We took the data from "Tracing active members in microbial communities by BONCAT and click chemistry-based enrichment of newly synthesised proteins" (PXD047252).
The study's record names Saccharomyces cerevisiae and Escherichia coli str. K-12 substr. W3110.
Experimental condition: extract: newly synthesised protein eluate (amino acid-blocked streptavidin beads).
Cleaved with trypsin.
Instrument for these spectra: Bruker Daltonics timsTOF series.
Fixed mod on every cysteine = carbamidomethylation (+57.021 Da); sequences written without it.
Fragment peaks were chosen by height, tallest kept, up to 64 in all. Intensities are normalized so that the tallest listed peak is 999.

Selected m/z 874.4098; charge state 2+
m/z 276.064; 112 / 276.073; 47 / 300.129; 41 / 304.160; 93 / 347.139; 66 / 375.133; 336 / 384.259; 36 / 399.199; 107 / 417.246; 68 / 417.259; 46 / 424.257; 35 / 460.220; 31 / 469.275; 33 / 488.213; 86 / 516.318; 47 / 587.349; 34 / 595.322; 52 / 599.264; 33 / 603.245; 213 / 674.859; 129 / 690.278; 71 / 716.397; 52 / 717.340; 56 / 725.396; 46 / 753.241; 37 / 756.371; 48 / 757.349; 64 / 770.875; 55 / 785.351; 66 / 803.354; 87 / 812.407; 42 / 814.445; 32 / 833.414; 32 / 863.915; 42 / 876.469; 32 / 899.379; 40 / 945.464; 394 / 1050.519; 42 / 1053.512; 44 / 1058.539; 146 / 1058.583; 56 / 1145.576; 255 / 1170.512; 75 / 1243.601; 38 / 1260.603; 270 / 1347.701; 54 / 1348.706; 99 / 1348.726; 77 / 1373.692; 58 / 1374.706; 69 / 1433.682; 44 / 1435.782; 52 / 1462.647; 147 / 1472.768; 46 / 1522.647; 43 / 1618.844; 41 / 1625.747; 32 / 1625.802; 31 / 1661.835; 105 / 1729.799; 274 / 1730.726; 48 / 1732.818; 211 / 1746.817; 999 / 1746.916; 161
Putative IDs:
1. CDVLDSINDEAVIER (firm)
PTMs: only the fixed ones
Formula: C71H118N20O29S
Monoisotopic mass: 1746.8094 Da
Precursor error: -2.5 ppm
Intensity explained: 42%
Cleavages seen: 11 of 14
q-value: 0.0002
From protein: Serine hydroxymethyltransferase (glyA, Q8XA55)
Protein's organism: Escherichia coli
Observed mass: 1746.805 Da
Stretches of unproven order: C1-D2, N8-D9, E14-R15
Matched peaks: 276.06 (b2) | 304.16 (y2) | 347.14 (a3) | 375.13 (b3) | 417.25 (y3) | 460.22 (a4) | 488.21 (b4) | 516.32 (y4) | 587.35 (y5) | 603.25 (b5) | 690.28 (b6) | 716.40 (y6) | 785.35 (b7-H2O) | 803.35 (b7) | 899.38 (b8-H2O) | 945.46 (y8) | 1058.54 (y9) | 1145.58 (y10) | 1243.60 (y11-NH3) | 1260.60 (y11) | 1373.69 (y12) | 1374.71 (y12 isotope) | 1472.77 (y13)